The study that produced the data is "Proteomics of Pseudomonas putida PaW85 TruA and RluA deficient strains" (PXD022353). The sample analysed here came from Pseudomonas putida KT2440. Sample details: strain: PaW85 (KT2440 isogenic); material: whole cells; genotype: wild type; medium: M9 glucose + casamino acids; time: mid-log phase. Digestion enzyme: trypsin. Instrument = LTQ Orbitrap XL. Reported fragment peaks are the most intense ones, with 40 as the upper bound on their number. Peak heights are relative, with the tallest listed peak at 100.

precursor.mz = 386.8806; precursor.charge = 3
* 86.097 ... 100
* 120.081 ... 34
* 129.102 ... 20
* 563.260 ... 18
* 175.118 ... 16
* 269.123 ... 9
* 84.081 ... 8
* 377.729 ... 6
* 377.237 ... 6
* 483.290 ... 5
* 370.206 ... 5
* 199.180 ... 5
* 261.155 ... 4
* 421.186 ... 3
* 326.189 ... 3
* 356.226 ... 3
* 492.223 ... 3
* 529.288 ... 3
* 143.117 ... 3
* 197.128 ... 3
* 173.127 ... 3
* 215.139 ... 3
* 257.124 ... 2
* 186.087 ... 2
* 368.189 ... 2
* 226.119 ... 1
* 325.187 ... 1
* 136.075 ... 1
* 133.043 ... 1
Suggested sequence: LLANAIAAC(cam)NK
Confidence: 99%
Could also be: none
Mods: carbamidomethylation on C9 | Intensity explained: 64% | Cleavages seen: 5 of 10 | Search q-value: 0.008 | Protein: Phosphoenolpyruvate synthase (ppsA, Q88L53) | Position in protein: 730-740 | Organism: Pseudomonas putida
Ions assigned: imm L/I = 86.097 | y1-H2O = 129.102 | y5 = 563.260 | imm K-NH3 = 84.081 | b5 = 483.290 | int(LANA) = 370.206 | a2 = 199.180 | y2 = 261.155 | y3 = 421.186 | y4 = 492.223 | int(ANA) = 257.124 | int(AN) = 186.087 | imm C(cam) = 133.043